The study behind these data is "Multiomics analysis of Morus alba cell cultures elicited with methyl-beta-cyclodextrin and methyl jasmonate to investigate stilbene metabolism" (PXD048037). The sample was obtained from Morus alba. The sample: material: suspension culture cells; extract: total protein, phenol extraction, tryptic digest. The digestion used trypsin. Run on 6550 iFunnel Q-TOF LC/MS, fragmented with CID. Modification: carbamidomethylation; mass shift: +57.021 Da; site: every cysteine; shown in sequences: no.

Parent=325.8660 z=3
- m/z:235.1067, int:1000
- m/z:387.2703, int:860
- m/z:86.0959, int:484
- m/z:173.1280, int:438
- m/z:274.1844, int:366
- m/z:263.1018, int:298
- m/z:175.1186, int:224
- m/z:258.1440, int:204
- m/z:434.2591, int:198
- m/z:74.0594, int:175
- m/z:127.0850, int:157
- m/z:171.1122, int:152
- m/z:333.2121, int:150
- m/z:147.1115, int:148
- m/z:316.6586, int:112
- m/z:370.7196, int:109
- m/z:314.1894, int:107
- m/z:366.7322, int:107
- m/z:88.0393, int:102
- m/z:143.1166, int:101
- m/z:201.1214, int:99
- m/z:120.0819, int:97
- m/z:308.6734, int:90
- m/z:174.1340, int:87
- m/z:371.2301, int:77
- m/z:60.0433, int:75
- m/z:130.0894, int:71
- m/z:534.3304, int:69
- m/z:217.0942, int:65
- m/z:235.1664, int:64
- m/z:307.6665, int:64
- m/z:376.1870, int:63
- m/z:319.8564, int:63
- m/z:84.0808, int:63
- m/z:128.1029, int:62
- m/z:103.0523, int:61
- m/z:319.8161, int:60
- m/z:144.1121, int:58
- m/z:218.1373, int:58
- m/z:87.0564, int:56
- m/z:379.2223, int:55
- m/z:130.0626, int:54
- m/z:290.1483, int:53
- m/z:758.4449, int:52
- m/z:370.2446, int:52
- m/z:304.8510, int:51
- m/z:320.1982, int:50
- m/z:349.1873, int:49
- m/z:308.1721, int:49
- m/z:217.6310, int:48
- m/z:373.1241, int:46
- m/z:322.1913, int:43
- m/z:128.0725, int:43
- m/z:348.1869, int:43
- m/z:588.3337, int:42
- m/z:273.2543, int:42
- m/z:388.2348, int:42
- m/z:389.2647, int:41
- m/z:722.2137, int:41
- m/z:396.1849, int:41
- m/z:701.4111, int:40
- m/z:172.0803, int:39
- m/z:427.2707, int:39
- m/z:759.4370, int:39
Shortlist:
1. SLGLK(carb)TSVK | 90%
Elemental formula: C42H78N12O14
Error: +0.1 ppm
Explained intensity: 31%
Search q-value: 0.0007
Stretches of unproven order: S1-L2, S7-V8
Marked peaks:
147.1115 y1 +K
74.0594 y1^2
333.2121 y3 +SV
434.2591 y4 +T
217.6310 y4^2
388.2348 y7^2 +GLK(carb)
201.1214 b2 +SL
258.1440 b3 +G
371.2301 b4 +L
322.1913 b6^2 +K(carb)T
588.3337 y5-NH3
701.4111 y6-NH3
758.4449 y7-NH3
60.0433 a1
173.1280 a2
319.8564 p-H2O^3
84.0808 immonium K-NH3
86.0959 immonium L/I